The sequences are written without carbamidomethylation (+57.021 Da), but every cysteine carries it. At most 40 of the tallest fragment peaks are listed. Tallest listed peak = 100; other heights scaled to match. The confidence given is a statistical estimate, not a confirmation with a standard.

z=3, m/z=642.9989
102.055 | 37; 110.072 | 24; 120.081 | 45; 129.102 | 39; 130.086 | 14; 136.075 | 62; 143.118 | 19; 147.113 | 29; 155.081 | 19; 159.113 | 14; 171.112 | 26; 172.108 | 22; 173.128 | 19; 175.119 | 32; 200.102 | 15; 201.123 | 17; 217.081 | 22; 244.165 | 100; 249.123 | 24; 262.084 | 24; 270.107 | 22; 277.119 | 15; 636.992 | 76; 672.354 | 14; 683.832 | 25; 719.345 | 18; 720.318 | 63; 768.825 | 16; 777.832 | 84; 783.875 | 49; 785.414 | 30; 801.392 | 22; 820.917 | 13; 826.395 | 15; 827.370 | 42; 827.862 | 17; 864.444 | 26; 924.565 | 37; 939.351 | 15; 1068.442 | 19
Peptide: QASASERLPSVEEAEVPK (prob. 0.90)
Mods: none; Molecular formula: C81H135N23O31; Monoisotopic mass: 1925.9694 Da; Precursor error: +2.8 ppm; Explained intensity: 48%; Protein: Ladinin-1 (LAD1, O00515); Species: Homo sapiens; Precursor neutral mass: 1925.975 Da
Fragment annotation:
m/z 147.113: y1
m/z 244.165: y2
m/z 672.354: y6
m/z 801.392: y7
m/z 785.414: y14^2
m/z 820.917: y15^2
m/z 864.444: y16^2
m/z 200.102: b2
m/z 129.102: y1-18
m/z 130.086: y1-17
m/z 270.107: b3-17
m/z 826.395: b8-17
m/z 683.832: b13-18^2
m/z 719.345: b14-18^2
m/z 783.875: b15-18^2
m/z 172.108: a2
m/z 636.992: p-18^3
m/z 217.081: int SE
m/z 102.055: imm(E)

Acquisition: This one is from Homo sapiens. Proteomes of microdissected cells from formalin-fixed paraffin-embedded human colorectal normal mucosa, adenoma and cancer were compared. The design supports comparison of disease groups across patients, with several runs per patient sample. Sample details: material: colorectal tissue, microdissected cells (FFPE); clinical group: normal mucosa. Digestion of the proteins employed trypsin. Precursor fragmentation: HCD.